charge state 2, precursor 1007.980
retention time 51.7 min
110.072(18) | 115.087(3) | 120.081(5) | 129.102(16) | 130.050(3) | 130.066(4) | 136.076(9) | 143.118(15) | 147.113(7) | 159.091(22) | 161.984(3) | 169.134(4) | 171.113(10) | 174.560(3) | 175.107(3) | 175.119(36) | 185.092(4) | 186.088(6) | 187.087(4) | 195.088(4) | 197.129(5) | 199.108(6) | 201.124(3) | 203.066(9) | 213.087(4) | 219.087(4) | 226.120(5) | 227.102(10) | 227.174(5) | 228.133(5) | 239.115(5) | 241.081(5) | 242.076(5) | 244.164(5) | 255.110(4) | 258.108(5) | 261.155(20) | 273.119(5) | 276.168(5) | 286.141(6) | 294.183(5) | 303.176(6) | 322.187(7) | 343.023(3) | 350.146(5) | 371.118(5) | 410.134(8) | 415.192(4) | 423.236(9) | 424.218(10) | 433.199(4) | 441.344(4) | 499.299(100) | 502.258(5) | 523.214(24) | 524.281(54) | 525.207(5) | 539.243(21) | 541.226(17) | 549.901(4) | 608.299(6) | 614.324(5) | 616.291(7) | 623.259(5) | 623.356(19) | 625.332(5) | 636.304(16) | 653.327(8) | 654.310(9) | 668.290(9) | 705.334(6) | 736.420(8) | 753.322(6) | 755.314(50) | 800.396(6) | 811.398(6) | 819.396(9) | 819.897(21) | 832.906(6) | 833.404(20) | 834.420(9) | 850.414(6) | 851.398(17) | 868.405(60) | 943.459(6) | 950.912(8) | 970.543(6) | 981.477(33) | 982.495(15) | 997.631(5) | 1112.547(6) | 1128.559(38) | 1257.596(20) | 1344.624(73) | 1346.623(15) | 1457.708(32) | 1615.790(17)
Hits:
1) GLDNGTISEFILSEDYNK: high, 99%
PTMs: none; Formula: C88H135N21O33; Calculated monoisotopic mass: 2013.9531 Da; Explained intensity: 41%; Bond coverage: 15 of 17; Source protein: WD repeat and FYVE domain-containing protein 2 (WDFY2, Q96P53); Residues: 86-103; Taxon: Homo sapiens; Precursor neutral mass: 2013.945 Da; Order taken from the database: G1-L2, G5-T6
Explained peaks: F immonium (120.081), y1-H2O (129.102), Y immonium (136.076), a2 (143.118), y1 (147.113), b2 (171.113), internal NGT-H2O (255.110), y2 (261.155), internal NGT (273.119), b3 (286.141), y3 (424.218), y4 (539.243), b6-NH3 (541.226), b7-H2O (653.327), b7-NH3 (654.310), y5 (668.290), y6 (755.314), y7 (868.405), y8 (981.477), y9 (1128.559), y10 (1257.596), y11 (1344.624), y12 (1457.708), y14 (1615.790)

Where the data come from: The sample was sourced from Homo sapiens. Fragmented using HCD.